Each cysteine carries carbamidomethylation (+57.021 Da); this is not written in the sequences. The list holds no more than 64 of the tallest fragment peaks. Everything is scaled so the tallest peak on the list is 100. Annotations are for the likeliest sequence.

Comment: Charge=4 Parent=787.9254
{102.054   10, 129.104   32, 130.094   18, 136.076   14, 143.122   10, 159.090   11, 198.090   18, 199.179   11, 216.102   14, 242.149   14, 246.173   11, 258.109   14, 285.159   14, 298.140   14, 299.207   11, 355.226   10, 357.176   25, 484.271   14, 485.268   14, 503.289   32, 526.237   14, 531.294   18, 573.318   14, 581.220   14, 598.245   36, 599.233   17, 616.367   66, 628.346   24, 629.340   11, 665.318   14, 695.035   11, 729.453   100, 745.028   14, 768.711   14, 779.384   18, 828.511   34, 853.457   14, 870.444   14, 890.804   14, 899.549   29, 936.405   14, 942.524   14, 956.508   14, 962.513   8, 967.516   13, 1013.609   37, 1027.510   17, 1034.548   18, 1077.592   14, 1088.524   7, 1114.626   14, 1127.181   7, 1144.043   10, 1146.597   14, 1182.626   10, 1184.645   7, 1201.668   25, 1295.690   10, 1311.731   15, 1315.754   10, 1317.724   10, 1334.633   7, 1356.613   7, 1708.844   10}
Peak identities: 503.289: y4, 616.367: y5 +L, 729.453: y6 +L, 828.511: y7 +V, 899.549: y8 +A, 1013.609: y9 +N, 1114.626: y10 +T, 1201.668: y11 +S, 1708.844: y15, 216.102: b2 +QS, 485.268: y4-H2O, 1184.645: y11-NH3, 198.090: b2-H2O, 298.140: b3-NH3, 598.245: b6-H2O, 599.233: b6-NH3, 1295.690: b13-NH3, 242.149: internal LQ, 258.109: internal QE, 299.207: internal GLK, 357.176: internal QEV, 484.271: internal LLQE, 102.054: Imm-E, 136.076: Imm-Y
Plausible peptides:
#1 QSVEGDIAGLKTLKTEYNSTNAVLLQEVK: 90%
PTMs: none
Monoisotopic mass: 3147.6663 Da
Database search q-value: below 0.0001
Precursor neutral mass: 3147.672 Da
Order not shown by the fragments: Q1-S2, V3-K14, T15-N18, Q26-K29

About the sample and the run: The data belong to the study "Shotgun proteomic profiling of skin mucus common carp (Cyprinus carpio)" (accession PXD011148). The sample material stems from Cyprinus carpio. Sample details: material: skin mucus; treatment: Ichthyophthirius multifiliis exposure by cohabitation; time: 9 days post-exposure; group: exposed 9 days. The protein sample was treated with trypsin for digestion. Measurements were performed with TripleTOF 5600 as the instrument.